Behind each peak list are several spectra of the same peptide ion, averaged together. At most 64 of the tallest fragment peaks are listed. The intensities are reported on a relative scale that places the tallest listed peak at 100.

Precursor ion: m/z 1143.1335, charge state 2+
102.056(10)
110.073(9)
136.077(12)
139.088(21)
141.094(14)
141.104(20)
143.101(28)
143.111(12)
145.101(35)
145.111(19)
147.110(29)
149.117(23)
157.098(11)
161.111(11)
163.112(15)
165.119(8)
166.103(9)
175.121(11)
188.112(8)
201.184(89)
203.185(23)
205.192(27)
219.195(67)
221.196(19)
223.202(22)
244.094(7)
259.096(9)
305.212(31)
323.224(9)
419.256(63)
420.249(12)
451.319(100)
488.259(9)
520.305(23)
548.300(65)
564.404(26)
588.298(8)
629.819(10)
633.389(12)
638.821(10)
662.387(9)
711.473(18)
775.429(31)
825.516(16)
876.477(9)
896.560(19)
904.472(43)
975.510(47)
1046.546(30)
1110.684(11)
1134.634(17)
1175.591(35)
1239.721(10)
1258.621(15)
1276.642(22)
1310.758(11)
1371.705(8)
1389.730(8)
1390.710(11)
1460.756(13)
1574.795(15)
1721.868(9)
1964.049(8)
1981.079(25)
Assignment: (itraq8)-NELNEAAETLANFLK(itraq8)
Chance of being right: 99%
Modifications: an iTRAQ 8-plex tag on the N-terminus and an iTRAQ 8-plex tag on K15
Calculated mass: 2284.2524 Da
Source protein: Phosphoheptose isomerase (gmhA, P63224)
Position in protein: 8-22
Protein's organism: Escherichia coli
Residues the ladder does not order: L3-N4
Labelled peaks: y1 at 451.319; b2 at 548.300; b1 at 419.256; b6 at 975.510; b5 at 904.472; b8 at 1175.591; b4 at 775.429; intact tag at 305.212; b7 at 1046.546; y2 at 564.404; a2 at 520.305; b9 at 1276.642; y5 at 896.560; y3 at 711.473; precursor-NH3 2+ at 1134.634; y4 at 825.516; b9-H2O at 1258.621; b12 at 1574.795; b11 at 1460.756; a3 at 633.389; y7 at 1110.684; y9 at 1310.758; y8 at 1239.721; imm E at 102.056; a5 at 876.477; b13 at 1721.868; b10-H2O at 1371.705; b10 at 1389.730; int(NE) at 244.094

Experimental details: The sample under study is from Escherichia coli. Ion dissociation was performed by HCD.